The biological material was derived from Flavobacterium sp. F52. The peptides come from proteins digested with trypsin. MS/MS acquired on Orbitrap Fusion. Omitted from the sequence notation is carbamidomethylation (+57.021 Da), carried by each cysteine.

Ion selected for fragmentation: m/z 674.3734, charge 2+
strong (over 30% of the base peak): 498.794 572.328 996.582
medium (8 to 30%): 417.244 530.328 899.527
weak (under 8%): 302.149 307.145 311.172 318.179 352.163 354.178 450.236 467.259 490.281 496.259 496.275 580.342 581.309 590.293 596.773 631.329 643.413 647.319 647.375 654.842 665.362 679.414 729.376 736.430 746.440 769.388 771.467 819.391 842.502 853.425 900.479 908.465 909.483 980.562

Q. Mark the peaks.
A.
  318.18 y3 +GNK
  417.24 y4 +V
  530.33 y5 +I
  643.41 y6 +I
  771.47 y7 +Q
  842.50 y8 +A
  899.53 y9 +G
  996.58 y10 +P
  498.79 y10++
  572.33 y11++ +F
  352.16 b3 +GFF
  490.28 y10-NH3++
  665.36 prec-H2O++
  302.15 FPG internal
  354.18 PGAQ internal
  467.26 PGAQI internal
  580.34 PGAQII internal

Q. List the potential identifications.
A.
#1 GFFPGAQIIVGNK | almost certain, 99%

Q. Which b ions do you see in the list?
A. b3.

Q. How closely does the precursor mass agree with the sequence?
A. A theoretical m/z of 674.3746 puts the error at -1.8 ppm.

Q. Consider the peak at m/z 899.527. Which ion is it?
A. The ion y9 accounts for m/z 899.527: the last 9 residues (GAQIIVGNK), charge 1+.

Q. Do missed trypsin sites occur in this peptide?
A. Missed sites: 0.